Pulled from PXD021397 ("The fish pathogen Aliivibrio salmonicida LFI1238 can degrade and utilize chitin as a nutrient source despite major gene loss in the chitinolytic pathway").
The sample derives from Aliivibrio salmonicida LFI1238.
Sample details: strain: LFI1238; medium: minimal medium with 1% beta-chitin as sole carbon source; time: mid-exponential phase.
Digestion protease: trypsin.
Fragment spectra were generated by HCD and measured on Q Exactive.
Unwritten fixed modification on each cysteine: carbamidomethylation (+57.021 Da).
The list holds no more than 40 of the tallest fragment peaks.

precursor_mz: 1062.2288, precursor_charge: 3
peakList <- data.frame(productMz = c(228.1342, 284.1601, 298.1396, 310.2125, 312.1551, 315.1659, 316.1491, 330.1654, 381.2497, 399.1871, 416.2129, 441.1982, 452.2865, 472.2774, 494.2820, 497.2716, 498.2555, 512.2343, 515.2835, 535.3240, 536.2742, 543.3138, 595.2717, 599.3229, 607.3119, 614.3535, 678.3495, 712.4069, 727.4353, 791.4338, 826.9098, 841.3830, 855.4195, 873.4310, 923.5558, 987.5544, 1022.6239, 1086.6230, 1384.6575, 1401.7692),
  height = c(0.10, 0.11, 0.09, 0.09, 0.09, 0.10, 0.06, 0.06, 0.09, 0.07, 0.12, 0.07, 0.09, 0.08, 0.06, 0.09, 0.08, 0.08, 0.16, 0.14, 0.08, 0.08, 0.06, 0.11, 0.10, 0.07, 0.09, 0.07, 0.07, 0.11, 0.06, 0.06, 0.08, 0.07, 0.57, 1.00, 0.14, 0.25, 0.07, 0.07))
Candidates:
  TSINVTDAAGKPVDEATLDSLVPVLAAM[Oxidation]IEK	0.90
PTMs: oxidation on M28 | Elemental formula: C138H234N34O49S | Theoretical neutral mass: 3183.6585 Da | Error: +1.9 ppm | Share of listed intensity explained: 92% | From protein: Outer membrane protein assembly factor BamC (bamC, B6EJT1) | Residues: 308-338 | Observed mass: 3183.665 Da
Fragment annotation: 536.2742 y4, 607.3119 y5, 678.3495 y6, 791.4338 y7, 987.5544 y9, 494.2820 y9++, 1086.6230 y10, 1401.7692 y13, 416.2129 b4, 515.2835 b5, 873.4310 b9, 472.2774 y4-CH4SO, 543.3138 y5-CH4SO, 614.3535 y6-CH4SO, 727.4353 y7-CH4SO, 923.5558 y9-CH4SO, 1022.6239 y10-CH4SO, 284.1601 b3-H2O, 399.1871 b4-NH3, 497.2716 b5-H2O, 498.2555 b5-NH3, 855.4195 b9-H2O, 826.9098 b17-H2O++, 228.1342 int(IN), 298.1396 int(VTD-H2O), 310.2125 int(LVP), 312.1551 int(PVD), 315.1659 int(SIN), 316.1491 int(VTD), 330.1654 int(TLD), 381.2497 int(PVLA), 441.1982 int(PVDE), 452.2865 int(PVLAA), 512.2343 int(PVDEA), 599.3229 int(PVLAAM[Oxidation])